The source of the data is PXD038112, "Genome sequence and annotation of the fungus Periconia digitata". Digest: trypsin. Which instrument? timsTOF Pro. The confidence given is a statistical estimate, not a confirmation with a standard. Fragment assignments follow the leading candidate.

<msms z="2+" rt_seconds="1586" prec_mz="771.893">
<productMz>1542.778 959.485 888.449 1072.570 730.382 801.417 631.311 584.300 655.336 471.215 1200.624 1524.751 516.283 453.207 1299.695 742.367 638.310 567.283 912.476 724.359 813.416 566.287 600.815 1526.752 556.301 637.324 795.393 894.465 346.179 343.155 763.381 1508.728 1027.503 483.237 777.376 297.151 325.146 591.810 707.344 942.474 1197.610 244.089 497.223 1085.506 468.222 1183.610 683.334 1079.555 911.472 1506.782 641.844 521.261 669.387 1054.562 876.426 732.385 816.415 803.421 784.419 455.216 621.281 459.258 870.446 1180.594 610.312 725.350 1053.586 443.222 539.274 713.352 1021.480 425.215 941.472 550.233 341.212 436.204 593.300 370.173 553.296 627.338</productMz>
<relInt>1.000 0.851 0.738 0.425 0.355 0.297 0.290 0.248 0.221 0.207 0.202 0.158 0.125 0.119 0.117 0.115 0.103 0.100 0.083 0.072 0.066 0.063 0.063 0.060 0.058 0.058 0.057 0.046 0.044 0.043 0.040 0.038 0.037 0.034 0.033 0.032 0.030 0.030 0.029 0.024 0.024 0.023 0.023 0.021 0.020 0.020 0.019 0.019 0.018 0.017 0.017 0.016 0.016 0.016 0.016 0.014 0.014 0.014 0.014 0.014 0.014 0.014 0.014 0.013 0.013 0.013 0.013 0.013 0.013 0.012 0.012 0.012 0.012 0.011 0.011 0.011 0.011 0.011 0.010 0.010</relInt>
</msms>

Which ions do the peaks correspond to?
m/z 346.179: y_3 +NGR
m/z 459.258: y_4 +I
m/z 516.283: y_5 +G
m/z 631.311: y_6 +D
m/z 730.382: y_7 +V
m/z 801.417: y_8 +A
m/z 888.449: y_9 +S
m/z 959.485: y_10 +A
m/z 1072.570: y_11 +L
m/z 1200.624: y_12 +Q
m/z 600.815: y_12^2
m/z 1299.695: y_13 +V
m/z 244.089: b_2 +EN
m/z 343.155: b_3 +V
m/z 471.215: b_4 +Q
m/z 584.300: b_5 +L
m/z 655.336: b_6 +A
m/z 742.367: b_7 +S
m/z 813.416: b_8 +A
m/z 912.476: b_9 +V
m/z 1027.503: b_10 +D
m/z 1197.610: b_12 +GI
m/z 713.352: y_7-NH3
m/z 870.446: y_9-H2O
m/z 941.472: y_10-H2O
m/z 1054.562: y_11-H2O
m/z 1183.610: y_12-NH3
m/z 591.810: y_12-H2O^2
m/z 641.844: y_13-NH3^2
m/z 325.146: b_3-H2O
m/z 453.207: b_4-H2O
m/z 566.287: b_5-H2O
m/z 637.324: b_6-H2O
m/z 638.310: b_6-NH3
m/z 724.359: b_7-H2O
m/z 725.350: b_7-NH3
m/z 795.393: b_8-H2O
m/z 894.465: b_9-H2O
m/z 1180.594: b_12-NH3
m/z 443.222: a_4
m/z 556.301: a_5
m/z 627.338: a_6
m/z 763.381: prec-NH3^2
m/z 1542.778: prec

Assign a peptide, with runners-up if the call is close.
* ENVQLASAVDGINGR | near certain, 99%

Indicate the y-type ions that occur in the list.
y3, y4, y5, y6, y7, y8, y9, y10, y11, y12 and y13.

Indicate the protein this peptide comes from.
GTP cyclohydrolase II (PDIGIT_LOCUS6365, A0A9W4UE33), residues 25 to 39.

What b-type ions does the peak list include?
b2, b3, b4, b5, b6, b7, b8, b9, b10 and b12.

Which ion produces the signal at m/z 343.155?
The ion b_3 accounts for m/z 343.155: the first 3 residues (ENV), charge 1+.